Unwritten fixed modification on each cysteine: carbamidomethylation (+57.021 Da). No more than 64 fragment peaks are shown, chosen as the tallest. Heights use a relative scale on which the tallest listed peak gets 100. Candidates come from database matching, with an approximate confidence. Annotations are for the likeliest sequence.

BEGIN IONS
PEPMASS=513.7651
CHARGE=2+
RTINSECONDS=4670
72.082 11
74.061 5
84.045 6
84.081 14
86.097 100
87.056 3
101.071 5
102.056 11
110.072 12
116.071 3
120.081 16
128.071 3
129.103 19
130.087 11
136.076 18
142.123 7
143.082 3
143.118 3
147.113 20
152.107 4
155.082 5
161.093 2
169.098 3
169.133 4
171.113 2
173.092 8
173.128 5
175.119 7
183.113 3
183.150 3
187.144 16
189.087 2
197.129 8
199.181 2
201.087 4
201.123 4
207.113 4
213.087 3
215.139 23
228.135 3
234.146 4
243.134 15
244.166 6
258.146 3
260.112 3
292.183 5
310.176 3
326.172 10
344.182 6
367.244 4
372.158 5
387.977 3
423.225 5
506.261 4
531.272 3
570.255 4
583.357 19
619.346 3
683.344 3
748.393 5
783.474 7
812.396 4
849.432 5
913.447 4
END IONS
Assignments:
| m/z | ion |
|---|---|
| 74.061 | imm T |
| 84.045 | imm E-H2O |
| 84.081 | imm K-NH3 |
| 86.097 | imm L/I |
| 102.056 | imm E |
| 120.081 | imm F |
| 129.103 | y1-H2O |
| 130.087 | y1-NH3 |
| 147.113 | y1 |
| 187.144 | a2 |
| 197.129 | b2-H2O |
| 215.139 | b2 |
| 243.134 | EI internal |
| 258.146 | y2-H2O |
| 326.172 | b3-H2O |
| 344.182 | b3 |
| 423.225 | y3 |
| 506.261 | y4-CH4SO |
| 570.255 | y4 |
| 619.346 | y5-CH4SO |
| 683.344 | y5 |
| 748.393 | y6-CH4SO |
| 849.432 | y7-CH4SO |
Best candidate: LTEIM(ox)FEK
ID confidence: 99%
Runners-up: n/a
Theoretical neutral mass: 1025.5103 Da
Precursor error: +5.2 ppm
Bond coverage: 5 of 7
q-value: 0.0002
Taxon: Caenorhabditis elegans
Precursor neutral mass: 1025.516 Da
Order not fixed by the main ion series: L1-T2, F6-E7

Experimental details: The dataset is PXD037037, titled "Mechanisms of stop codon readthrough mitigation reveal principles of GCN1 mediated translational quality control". The study covers Caenorhabditis elegans and Homo sapiens. Enzyme: trypsin. For these measurements the instrument was Q Exactive HF and fragmentation was done by HCD.